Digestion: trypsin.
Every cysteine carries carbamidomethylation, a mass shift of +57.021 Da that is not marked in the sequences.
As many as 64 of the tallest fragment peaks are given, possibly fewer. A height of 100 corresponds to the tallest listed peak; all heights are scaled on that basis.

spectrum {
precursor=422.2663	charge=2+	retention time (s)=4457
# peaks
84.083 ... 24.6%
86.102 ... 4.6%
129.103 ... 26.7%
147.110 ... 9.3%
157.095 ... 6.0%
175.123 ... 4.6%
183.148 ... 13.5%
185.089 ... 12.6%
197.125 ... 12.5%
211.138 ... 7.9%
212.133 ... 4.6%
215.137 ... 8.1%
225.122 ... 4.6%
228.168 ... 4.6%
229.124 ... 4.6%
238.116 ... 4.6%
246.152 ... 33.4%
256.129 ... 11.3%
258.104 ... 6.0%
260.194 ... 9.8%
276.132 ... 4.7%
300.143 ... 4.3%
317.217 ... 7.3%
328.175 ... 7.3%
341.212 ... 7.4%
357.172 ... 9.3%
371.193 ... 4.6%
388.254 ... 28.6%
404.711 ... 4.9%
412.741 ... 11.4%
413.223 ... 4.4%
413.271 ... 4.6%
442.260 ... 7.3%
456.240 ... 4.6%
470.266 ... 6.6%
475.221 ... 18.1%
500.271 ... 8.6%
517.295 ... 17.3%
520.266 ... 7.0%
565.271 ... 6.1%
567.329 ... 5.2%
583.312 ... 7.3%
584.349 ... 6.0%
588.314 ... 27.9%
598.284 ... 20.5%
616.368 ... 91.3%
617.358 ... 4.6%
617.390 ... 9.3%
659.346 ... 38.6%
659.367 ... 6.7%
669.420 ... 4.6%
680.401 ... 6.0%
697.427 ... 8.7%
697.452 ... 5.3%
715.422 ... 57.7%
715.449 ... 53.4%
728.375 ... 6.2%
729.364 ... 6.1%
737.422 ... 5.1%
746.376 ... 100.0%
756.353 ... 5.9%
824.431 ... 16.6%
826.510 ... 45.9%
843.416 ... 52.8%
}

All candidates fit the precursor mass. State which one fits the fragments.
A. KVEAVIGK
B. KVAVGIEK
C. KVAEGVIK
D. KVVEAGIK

KVVEAGIK (D).

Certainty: secure, 99%
Explained peaks: y1-H2O 129.103, y1 147.110, b2 228.168, y2 260.194, y3 317.217, int(EAGI) 371.193, y4 388.254, prec-H2O++ 413.271, y5-NH3 500.271, y5 517.295, b6 584.349, y6 616.368, b7-NH3 680.401, b7 697.427, y7 715.422